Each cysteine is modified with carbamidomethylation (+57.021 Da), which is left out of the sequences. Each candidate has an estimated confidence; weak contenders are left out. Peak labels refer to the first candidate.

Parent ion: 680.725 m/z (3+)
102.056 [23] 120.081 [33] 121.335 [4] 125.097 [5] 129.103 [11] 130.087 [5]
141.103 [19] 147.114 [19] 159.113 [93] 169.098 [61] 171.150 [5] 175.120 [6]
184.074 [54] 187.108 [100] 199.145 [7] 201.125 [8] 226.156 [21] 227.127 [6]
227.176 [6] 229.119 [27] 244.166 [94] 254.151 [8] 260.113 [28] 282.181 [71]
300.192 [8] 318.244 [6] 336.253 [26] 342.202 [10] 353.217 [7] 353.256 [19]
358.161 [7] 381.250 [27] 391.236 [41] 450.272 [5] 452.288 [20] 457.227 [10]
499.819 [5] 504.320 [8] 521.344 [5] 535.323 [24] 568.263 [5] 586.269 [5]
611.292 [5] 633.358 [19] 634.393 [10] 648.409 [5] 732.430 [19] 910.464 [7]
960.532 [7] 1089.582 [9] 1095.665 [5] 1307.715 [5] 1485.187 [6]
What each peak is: 147.114 y1 +K; 244.166 y2 +P; 391.236 y3 +F; 504.320 y4 +L; 633.358 y5 +E; 732.430 y6 +V; 960.532 y8 +EV; 1089.582 y9 +E; 187.108 b2 +SV; 300.192 b3 +I; 129.103 y1-H2O; 130.087 y1-NH3; 226.156 y2-H2O; 169.098 b2-H2O; 282.181 b3-H2O; 450.272 b5-H2O; 159.113 a2; 171.150 int(VV-CO); 199.145 int(VV); 201.125 int(TV); 229.119 int(VE); 342.202 int(VEL); 358.161 int(VEE); 381.250 int(VIPA); 452.288 int(PALVA); 457.227 int(VEEV); 102.056 E immonium; 120.081 F immonium
Peptide: SVIPALVATVEEVVELFPK
Posterior probability: 0.99
Modifications: none; Elemental formula: C96H158N20O28; Calculated mass: 2039.1554 Da; Backbone bonds with an ion: 10 of 18; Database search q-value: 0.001; Source protein: S-adenosyl-L-methionine-dependent methyltransferase (NCU07181, Q7RZ16); Residues: 287-305; Taxon: Neurospora crassa; Observed mass: 2039.153 Da; Stretches of unproven order: S1-V2, P4-V10, E12-V13

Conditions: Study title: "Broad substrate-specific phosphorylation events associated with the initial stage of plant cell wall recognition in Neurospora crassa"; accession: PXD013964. The sample under study is from Neurospora crassa. The sample: strain: FGSC 2489; genotype: wild type; medium: Vogel's salts, pre-grown on 2% sucrose; treatment: cellobiose; dose: 0.5%; time: 2 minute. Proteolytic enzyme: trypsin. Instrument for these spectra: Q Exactive.